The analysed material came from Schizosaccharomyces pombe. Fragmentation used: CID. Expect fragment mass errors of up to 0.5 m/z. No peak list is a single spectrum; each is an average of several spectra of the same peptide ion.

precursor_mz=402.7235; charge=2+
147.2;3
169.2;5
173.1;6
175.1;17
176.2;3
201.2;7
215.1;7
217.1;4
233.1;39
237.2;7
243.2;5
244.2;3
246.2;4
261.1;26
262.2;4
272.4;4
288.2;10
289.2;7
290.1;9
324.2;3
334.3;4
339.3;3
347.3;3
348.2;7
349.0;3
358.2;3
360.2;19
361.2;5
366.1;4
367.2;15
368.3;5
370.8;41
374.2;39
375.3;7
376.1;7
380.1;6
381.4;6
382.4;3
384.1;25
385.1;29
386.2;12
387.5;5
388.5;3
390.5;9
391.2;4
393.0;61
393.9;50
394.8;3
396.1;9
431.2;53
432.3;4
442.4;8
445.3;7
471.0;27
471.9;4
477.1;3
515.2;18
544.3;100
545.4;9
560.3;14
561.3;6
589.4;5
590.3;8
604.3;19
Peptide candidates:
#1 M[Oxidation]ILAANR [98%]
Monoisotopic mass: 803.4324 Da | Intensity explained: 38% | Cleavages seen: 4 of 6 | Source protein: Protein transport protein sec61 subunit alpha (sec61, P79088) | Position in protein: 68-74 | Protein's organism: Schizosaccharomyces pombe
Assignments: y1 at 175.1; a2 at 233.1; b2 at 261.1; y3 at 360.2; y3 isotope at 361.2; b3 at 374.2; b3 isotope at 375.3; y4 at 431.2; y4 isotope at 432.3; b4 at 445.3; y5 at 544.3; y5 isotope at 545.4